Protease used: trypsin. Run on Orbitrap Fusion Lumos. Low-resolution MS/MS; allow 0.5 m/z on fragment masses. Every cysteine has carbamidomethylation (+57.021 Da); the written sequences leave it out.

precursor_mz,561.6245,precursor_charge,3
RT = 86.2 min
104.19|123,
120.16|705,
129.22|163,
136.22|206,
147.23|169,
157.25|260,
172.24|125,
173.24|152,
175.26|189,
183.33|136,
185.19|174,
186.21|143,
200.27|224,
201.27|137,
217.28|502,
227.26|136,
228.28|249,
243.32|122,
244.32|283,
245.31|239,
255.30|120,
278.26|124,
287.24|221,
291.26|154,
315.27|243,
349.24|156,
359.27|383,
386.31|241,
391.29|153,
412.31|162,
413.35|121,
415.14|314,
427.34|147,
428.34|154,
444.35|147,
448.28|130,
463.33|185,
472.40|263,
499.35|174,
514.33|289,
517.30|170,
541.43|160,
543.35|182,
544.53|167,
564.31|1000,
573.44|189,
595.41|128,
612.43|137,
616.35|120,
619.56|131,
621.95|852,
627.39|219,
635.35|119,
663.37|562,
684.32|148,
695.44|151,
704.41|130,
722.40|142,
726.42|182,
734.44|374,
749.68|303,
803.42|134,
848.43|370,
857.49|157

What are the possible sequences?
1. MINLYSLNAVTNAMK	high, 99%

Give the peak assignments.
136.22: immonium Y | 147.23: y1 | 175.26: y3^2 | 217.28: a2 | 278.26: y2 | 349.24: y3 | 359.27: b3 | 444.35: a4 | 463.33: y4 | 472.40: b4 or y9-H2O^2 | 564.31: y5 | 635.35: b5 | 663.37: y6 | 704.41: b6-H2O | 722.40: b6 | 734.44: y7 | 848.43: y8

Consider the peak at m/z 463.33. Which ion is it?
It is y4 at m/z 463.33: the last 4 residues (NAMK), charge 1+.

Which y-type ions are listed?
y1, y2, y3, y4, y5, y6, y7 and y8.

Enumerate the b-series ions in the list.
b3, b5 and b6.